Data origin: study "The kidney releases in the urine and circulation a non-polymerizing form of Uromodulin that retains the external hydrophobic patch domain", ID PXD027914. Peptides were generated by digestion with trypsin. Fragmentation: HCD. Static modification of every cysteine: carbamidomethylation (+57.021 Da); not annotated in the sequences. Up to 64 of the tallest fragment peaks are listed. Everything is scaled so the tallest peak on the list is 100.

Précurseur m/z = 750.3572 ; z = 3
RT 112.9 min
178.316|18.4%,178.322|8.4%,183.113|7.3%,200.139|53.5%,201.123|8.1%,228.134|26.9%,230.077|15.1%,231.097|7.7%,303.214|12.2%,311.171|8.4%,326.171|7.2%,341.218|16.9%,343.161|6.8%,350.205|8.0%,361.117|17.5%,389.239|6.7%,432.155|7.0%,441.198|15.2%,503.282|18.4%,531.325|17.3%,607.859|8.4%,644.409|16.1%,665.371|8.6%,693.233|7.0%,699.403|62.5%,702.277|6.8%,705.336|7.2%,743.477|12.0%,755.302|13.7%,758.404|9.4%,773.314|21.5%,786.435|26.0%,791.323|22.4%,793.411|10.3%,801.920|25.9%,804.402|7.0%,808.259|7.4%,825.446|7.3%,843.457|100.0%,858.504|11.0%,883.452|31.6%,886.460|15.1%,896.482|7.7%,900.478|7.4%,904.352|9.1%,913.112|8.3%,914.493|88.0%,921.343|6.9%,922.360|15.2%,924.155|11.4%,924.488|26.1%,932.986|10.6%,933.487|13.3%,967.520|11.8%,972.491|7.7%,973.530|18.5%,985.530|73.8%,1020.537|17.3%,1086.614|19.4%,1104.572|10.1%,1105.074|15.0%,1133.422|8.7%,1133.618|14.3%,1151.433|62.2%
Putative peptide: ETLDCTAMNDLAAGSPVNLEK
ID confidence: 90%
Modifications: only the fixed ones; Formula: C92H153N25O36S2; Theoretical neutral mass: 2248.0351 Da; Intensity explained: 61%; Cleavages seen: 11 of 20; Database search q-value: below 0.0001; Measured neutral mass: 2248.050 Da; Residues the ladder does not order: E1-T2, L3-A7, N9-D10, P16-V17, L19-K21
Peak assignments:
178.316|18.4% ?,178.322|8.4% ?,183.113|7.3% ?,200.139|53.5% internal NL-CO,201.123|8.1% ?,228.134|26.9% internal NL,230.077|15.1% internal ND,231.097|7.7% b2+,303.214|12.2% ?,311.171|8.4% internal PVN,326.171|7.2% b3-H2O+,341.218|16.9% ?,343.161|6.8% internal NDL,350.205|8.0% y6++,361.117|17.5% internal MND,389.239|6.7% y3+,432.155|7.0% internal AMND,441.198|15.2% b4-H2O+,503.282|18.4% y4+,531.325|17.3% ?,607.859|8.4% ?,644.409|16.1% ?,665.371|8.6% ?,693.233|7.0% ?,699.403|62.5% y6+,702.277|6.8% b6-H2O+,705.336|7.2% ?,743.477|12.0% ?,755.302|13.7% ?,758.404|9.4% ?,773.314|21.5% b7-H2O+,786.435|26.0% y7+,791.323|22.4% b7+,793.411|10.3% ?,801.920|25.9% ?,804.402|7.0% ?,808.259|7.4% ?,825.446|7.3% y8-H2O+,843.457|100.0% y8+,858.504|11.0% ?,883.452|31.6% ?,886.460|15.1% ?,896.482|7.7% y9-H2O+,900.478|7.4% ?,904.352|9.1% b8-H2O+,913.112|8.3% ?,914.493|88.0% y9+,921.343|6.9% ?,922.360|15.2% b8+,924.155|11.4% ?,924.488|26.1% ?,932.986|10.6% ?,933.487|13.3% ?,967.520|11.8% y10-H2O+,972.491|7.7% ?,973.530|18.5% ?,985.530|73.8% y10+,1020.537|17.3% ?,1086.614|19.4% ?,1104.572|10.1% ?,1105.074|15.0% ?,1133.422|8.7% b10-H2O+,1133.618|14.3% ?,1151.433|62.2% b10+